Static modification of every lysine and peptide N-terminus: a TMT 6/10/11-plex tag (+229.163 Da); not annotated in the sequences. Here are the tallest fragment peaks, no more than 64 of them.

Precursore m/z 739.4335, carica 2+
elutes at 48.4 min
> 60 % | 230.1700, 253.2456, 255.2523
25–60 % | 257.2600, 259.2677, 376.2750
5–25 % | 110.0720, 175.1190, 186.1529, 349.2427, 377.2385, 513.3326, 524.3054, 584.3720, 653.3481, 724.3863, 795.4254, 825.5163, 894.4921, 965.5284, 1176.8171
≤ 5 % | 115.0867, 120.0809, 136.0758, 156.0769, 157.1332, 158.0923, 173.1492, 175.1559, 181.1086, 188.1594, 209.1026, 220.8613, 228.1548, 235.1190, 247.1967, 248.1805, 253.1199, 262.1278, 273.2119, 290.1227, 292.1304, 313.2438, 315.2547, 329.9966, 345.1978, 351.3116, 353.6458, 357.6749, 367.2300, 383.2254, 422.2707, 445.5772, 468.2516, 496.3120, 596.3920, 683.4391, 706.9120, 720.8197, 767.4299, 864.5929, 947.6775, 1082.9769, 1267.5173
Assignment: FFEAAVAHK
Conf.: high, 99%
Calculated monoisotopic mass: 1476.8495 Da
Precursor mass error: +2.0 ppm
Explained intensity: 38%
Precursor neutral mass: 1476.852 Da
Marked peaks:
* 110.0720 = imm. H
* 120.0809 = imm. F
* 230.1700 = cleaved tag
* 349.2427 = a1
* 376.2750 = y1
* 377.2385 = b1
* 496.3120 = a2
* 513.3326 = y2
* 524.3054 = b2
* 584.3720 = y3
* 653.3481 = b3
* 683.4391 = y4
* 724.3863 = b4
* 767.4299 = a5
* 795.4254 = b5
* 825.5163 = y6
* 894.4921 = b6
* 965.5284 = b7

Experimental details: Source organism: Lathyrus oleraceus subsp. oleraceus. Protease for the digest: trypsin. For these measurements the instrument was Q Exactive.